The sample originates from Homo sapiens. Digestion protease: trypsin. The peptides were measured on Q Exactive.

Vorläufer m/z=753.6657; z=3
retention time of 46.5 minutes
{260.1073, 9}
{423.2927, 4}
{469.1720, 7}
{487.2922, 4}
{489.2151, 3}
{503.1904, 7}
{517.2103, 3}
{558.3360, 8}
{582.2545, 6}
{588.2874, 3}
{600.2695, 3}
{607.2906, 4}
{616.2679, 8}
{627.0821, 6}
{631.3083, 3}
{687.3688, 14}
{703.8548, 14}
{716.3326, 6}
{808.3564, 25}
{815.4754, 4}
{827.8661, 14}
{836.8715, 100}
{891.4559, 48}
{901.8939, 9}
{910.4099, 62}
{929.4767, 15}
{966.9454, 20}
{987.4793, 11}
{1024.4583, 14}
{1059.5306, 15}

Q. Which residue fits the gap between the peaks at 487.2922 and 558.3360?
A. Subtraction gives 71.0438, which matches the residue mass of alanine (A) (71.0371).

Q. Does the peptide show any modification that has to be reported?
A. Yes, modified as follows: phosphorylation on S6.

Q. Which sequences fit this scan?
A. IDLFGS(+79.97)DNEEEDKEAAQLR
Estimated confidence: very high, 99%

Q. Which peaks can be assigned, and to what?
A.
836.8715 → y15-H3PO4^2+
910.4099 → y16-H3PO4^2+
808.3564 → y14-H3PO4^2+
966.9454 → y17-H3PO4^2+
1059.5306 → y9
687.3688 → y6
1024.4583 → y18-H3PO4^2+
558.3360 → y5
716.3326 → y12^2+
487.2922 → y4
815.4754 → y7